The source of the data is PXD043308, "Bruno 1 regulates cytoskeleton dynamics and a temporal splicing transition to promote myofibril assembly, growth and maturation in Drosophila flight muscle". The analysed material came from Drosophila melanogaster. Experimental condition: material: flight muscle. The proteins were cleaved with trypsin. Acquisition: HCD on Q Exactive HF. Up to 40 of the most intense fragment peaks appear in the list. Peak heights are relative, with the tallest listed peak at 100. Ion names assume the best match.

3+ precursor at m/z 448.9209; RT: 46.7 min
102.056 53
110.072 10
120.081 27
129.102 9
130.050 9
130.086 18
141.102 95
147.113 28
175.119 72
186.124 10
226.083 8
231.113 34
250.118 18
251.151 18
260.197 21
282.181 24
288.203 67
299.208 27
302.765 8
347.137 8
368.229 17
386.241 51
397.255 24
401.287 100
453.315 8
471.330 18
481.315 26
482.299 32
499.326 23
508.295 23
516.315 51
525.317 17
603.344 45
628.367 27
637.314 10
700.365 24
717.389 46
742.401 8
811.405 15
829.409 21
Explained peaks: {"y1": 175.119, "y2": 288.203, "y3": 401.287, "y4": 516.315, "y5": 603.344, "y6": 717.389, "b1": 186.124, "b2": 299.208, "b3": 386.241, "b4": 499.326, "b5": 628.367, "y6-NH3": 700.365, "y7-NH3": 829.409, "b2-NH3": 282.181, "b2-H2O++": 141.102, "b3-H2O": 368.229, "b4-H2O": 481.315, "b4-NH3": 482.299, "a4": 471.330, "imm. E": 102.056}
Candidate: [Carbamidomethyl]-KLSIENSDLLR (likely, 65%) / K[Carbamidomethyl]LSIENSDLLR (unlikely, 25%)
Positional isomers that this scan does not fully resolve.
Neutral mass: 1343.741 Da